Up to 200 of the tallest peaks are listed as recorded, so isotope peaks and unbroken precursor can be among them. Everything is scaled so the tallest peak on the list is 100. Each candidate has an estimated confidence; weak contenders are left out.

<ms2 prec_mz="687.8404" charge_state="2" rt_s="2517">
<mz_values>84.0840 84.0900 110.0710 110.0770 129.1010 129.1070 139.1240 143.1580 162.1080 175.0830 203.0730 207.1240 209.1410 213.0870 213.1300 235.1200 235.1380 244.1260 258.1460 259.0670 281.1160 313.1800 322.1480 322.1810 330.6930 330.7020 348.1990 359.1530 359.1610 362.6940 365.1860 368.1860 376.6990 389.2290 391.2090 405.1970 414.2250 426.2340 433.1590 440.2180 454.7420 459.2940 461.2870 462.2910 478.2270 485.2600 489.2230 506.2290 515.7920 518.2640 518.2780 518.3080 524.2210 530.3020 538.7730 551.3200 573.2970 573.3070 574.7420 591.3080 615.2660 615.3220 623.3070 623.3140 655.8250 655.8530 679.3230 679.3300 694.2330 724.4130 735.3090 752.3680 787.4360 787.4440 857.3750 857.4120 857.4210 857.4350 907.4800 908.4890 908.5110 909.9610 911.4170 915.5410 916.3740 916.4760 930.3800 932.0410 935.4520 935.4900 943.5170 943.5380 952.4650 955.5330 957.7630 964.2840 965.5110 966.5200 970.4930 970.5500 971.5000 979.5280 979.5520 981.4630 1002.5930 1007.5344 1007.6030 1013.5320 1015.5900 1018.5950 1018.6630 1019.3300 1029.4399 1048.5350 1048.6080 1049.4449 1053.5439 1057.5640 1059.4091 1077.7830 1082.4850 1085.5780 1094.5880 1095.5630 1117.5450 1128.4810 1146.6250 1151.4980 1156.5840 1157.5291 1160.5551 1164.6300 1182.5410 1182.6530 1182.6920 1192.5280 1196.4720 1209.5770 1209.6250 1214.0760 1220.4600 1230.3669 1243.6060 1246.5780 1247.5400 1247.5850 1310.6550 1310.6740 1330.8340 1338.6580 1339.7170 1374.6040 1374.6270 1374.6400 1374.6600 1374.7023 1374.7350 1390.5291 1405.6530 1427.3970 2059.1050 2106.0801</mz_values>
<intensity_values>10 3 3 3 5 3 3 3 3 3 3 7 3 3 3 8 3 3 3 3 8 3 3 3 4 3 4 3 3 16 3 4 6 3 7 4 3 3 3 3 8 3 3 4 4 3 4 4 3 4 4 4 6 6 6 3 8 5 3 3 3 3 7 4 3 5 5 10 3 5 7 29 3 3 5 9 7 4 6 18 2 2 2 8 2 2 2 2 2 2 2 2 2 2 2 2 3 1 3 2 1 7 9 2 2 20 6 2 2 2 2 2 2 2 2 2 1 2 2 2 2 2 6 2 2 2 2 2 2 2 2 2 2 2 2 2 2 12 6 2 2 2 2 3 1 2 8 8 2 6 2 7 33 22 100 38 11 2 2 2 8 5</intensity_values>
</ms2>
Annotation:
mz,ion
110.0710,imm. H
258.1460,b2
281.1160,y2
368.1860,b6-NH3^2+
376.6990,b6^2+
426.2340,b7^2+
454.7420,b8^2+
506.2290,y5-H2O
518.2640,b4
538.7730,b10-H2O^2+
551.3200,b5-CH4SO
615.3220,b5
623.3070,y6
679.3230,parent-NH3^2+
752.3680,b6
787.4440,b7-CH4SO
857.4120,y8
943.5380,b9-CH4SO
970.4930,y9
971.5000,y9 iso1
1007.5344,b9
1053.5439,y10-CH4SO
1094.5880,b10
1117.5450,y10
1209.5770,b11
1246.5780,y11
1247.5850,y11 iso1
Sequences that fit:
1) KEM(ox)LPHVGVSDF 99%
Mods: oxidation on M3
Molecular formula: C61H95N15O19S
Calculated mass: 1373.6649 Da
Error: +1.0 ppm
Intensity explained: 19%
Cleavages seen: 11 of 11
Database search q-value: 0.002
Protein match: DNA-directed RNA polymerase II subunit RPB2 (POLR2B, P30876)
Protein's organism: Homo sapiens
Measured neutral mass: 1373.666 Da

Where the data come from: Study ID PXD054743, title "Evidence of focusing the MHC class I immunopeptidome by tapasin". In terms of species, the sample is from Homo sapiens. No protease step here; the peptides were measured undigested. These spectra were measured on TripleTOF 5600.